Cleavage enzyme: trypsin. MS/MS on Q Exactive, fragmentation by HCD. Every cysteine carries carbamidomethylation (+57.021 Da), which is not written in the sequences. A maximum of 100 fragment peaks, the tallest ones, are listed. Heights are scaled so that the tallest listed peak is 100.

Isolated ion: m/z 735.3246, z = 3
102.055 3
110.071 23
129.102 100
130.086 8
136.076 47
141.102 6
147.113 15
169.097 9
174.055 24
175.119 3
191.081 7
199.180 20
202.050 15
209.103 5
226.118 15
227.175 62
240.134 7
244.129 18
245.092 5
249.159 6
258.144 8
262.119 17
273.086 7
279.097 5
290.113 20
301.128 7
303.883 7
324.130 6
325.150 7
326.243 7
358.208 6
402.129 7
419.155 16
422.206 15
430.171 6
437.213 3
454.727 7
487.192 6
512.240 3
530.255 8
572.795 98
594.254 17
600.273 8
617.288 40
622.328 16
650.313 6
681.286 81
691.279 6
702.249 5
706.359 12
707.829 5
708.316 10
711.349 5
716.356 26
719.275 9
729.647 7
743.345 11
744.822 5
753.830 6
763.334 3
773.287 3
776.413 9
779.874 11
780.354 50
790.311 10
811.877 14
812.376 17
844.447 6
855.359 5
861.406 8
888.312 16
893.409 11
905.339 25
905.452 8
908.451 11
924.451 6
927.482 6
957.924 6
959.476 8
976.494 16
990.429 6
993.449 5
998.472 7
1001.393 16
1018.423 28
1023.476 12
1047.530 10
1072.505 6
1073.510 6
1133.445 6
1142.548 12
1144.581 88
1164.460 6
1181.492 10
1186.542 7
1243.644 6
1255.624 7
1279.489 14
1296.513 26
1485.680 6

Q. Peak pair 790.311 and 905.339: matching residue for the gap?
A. Gap of 115.028 observed, consistent with residue mass 115.027 for aspartate (D).

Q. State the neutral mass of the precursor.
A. Result 2202.952 Da; calc: (m/z − 1.00728) × 3.

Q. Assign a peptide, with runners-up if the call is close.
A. W[Dioxidation]AEYHADIYDKVSGDM[Oxidation]QK (very likely)

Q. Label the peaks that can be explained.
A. 102.06 -> imm E, 110.07 -> imm H, 129.10 -> y1-H2O, 130.09 -> y1-NH3, 136.08 -> imm Y, 147.11 -> y1, 191.08 -> a1, 226.12 -> int VSG-H2O, 244.13 -> int VSG, 258.14 -> y2-NH3, 262.12 -> a2, 290.11 -> b2, 324.13 -> int HAD, 358.21 -> y3-CH4SO, 419.16 -> b3, 422.21 -> y3, 430.17 -> int EYH, 437.21 -> int HADI, 454.73 -> y8++, 487.19 -> int YHAD, 512.24 -> y9++, 530.26 -> y5-CH4SO, 594.25 -> y5, 617.29 -> y6-CH4SO, 650.31 -> y11++, 681.29 -> y6, 691.28 -> a5, 707.83 -> y12++, 711.35 -> y13-CH4SO++, 716.36 -> y7-CH4SO, 719.28 -> b5, 729.65 -> precursor-NH3+++, 743.35 -> y13++, 753.83 -> b12-NH3++, 763.33 -> y7-NH3, 779.87 -> y14-CH4SO++, 780.35 -> y7, 790.31 -> b6, 811.88 -> y14++, 812.38 -> y14++ 13C, 844.45 -> y8-CH4SO, 861.41 -> y15-CH4SO++, 893.41 -> y15++, 905.34 -> b7, 908.45 -> y8, 957.92 -> y16++, 959.48 -> y9-CH4SO, 990.43 -> a8, 993.45 -> y17++, 1018.42 -> b8, 1023.48 -> y9, 1181.49 -> b9, 1186.54 -> y10, 1296.51 -> b10, 1485.68 -> y13

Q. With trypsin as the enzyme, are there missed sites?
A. 1 (after K11).

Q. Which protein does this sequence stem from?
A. 14 kDa phosphohistidine phosphatase (PHPT1, Q9NRX4), residues 49 to 66.